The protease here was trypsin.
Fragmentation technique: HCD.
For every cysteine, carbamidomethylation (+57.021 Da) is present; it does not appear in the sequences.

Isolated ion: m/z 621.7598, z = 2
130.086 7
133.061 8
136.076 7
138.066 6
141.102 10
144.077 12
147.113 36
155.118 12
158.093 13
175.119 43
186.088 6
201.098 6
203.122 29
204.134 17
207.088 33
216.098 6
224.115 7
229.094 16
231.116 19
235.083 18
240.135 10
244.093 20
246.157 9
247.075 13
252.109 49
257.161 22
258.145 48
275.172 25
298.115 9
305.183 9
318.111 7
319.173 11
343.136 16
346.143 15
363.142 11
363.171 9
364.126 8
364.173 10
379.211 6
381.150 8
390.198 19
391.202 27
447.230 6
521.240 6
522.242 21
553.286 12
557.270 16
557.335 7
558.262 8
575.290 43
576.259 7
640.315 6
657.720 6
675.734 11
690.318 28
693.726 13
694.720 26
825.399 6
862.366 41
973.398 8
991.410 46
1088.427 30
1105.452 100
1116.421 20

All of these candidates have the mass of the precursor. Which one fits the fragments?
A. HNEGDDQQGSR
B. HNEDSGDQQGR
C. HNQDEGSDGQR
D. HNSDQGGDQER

Which one? A, HNEGDDQQGSR. A count of matched b and y ions gives 10 for A, 6 for B, 4 for C and 4 for D.

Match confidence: high, 99%
Ions assigned: 158.093 y1-NH3, 175.119 y1, 186.088 int(QG), 216.098 int(NE-CO), 224.115 a2, 235.083 b2-NH3, 244.093 int(NE), 252.109 b2, 319.173 y3, 363.142 b3-H2O, 364.126 b3-NH3, 381.150 b3, 447.230 y4, 558.262 y5-NH3, 575.290 y5, 690.318 y6, 862.366 y8, 973.398 y9-H2O, 991.410 y9, 1088.427 y10-NH3, 1105.452 y10